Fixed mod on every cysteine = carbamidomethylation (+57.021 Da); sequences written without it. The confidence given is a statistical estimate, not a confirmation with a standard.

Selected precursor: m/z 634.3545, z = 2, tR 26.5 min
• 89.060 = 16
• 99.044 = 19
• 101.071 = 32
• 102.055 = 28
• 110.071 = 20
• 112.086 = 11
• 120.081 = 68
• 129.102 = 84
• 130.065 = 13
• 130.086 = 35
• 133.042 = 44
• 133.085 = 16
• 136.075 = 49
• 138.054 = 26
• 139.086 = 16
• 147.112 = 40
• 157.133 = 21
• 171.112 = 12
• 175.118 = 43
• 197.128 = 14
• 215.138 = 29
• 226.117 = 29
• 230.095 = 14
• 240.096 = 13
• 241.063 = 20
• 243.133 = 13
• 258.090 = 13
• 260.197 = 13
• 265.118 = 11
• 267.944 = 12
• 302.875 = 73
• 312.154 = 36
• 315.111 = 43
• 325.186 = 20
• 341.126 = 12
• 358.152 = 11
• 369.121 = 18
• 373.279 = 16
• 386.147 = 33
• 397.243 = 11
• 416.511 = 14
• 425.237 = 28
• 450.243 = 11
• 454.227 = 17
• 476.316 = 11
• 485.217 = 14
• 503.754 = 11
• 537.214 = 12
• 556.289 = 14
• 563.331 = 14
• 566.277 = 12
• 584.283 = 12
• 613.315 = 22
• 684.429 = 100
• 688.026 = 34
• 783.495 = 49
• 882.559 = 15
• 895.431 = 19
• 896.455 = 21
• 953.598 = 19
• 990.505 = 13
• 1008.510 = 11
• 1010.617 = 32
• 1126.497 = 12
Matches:
#1 CPGAVVPVDLLK, 99%
Modified residues: only the fixed ones
Calculated monoisotopic mass: 1266.7006 Da
Mass error: -4.8 ppm
Taxon: Mus musculus
Explained peaks:
- y1, 147.112
- y2, 260.197
- y3, 373.279
- y6, 684.429
- y7, 783.495
- y8, 882.559
- y9, 953.598
- y10, 1010.617
- b2, 258.090
- b3, 315.111
- b4, 386.147
- b5, 485.217
- b6, 584.283
- b9, 895.431
- b10, 1008.510
- y1-H2O, 129.102
- y1-NH3, 130.086
- b6-H2O, 566.277
- b10-H2O, 990.505
- a1, 133.042
- a2, 230.095
- a4, 358.152
- a6, 556.289
- internal-PGA, 226.117
- internal-PVD, 312.154
- internal-PGAV, 325.186
- internal-PVDL, 425.237

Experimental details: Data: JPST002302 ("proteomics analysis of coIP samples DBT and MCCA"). The sample material stems from Mus musculus. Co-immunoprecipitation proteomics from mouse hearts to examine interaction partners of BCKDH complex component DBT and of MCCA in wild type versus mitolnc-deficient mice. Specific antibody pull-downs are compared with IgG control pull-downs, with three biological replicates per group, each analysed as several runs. Sample conditions: treatment: anti-DBT antibody pull-down. Proteins were digested with trypsin. Fragmentation was carried out by HCD, with Q Exactive as the instrument.